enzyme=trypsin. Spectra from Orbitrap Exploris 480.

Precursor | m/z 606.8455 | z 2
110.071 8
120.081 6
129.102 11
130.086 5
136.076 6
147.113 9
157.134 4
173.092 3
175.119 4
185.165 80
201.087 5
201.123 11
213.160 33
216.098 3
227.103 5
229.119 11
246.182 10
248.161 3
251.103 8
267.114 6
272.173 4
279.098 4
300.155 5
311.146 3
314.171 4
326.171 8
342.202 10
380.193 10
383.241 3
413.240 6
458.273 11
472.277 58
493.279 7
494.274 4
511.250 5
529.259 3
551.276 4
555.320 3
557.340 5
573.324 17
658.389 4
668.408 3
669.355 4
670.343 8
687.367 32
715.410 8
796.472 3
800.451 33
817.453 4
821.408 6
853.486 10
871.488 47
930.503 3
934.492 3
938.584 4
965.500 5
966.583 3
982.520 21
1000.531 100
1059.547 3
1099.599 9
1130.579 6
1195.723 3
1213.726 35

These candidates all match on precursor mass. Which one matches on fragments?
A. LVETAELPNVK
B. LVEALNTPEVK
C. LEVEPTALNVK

The answer is LVEALNTPEVK, option B.

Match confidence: 99%
Fragment ions: 129.102 [y1-H2O], 130.086 [y1-NH3], 147.113 [y1], 173.092 [internal EA-CO], 185.165 [a2], 201.087 [internal EA], 201.123 [internal VE-CO], 213.160 [b2], 216.098 [internal NT], 227.103 [internal PE], 229.119 [internal VE], 246.182 [y2], 300.155 [internal VEA], 314.171 [internal EAL], 326.171 [internal PEV], 342.202 [b3], 413.240 [b4], 472.277 [y4], 573.324 [y5], 669.355 [y6-H2O], 670.343 [y6-NH3], 687.367 [y6], 800.451 [y7], 853.486 [y8-H2O], 871.488 [y8], 982.520 [y9-H2O], 1000.531 [y9], 1099.599 [y10]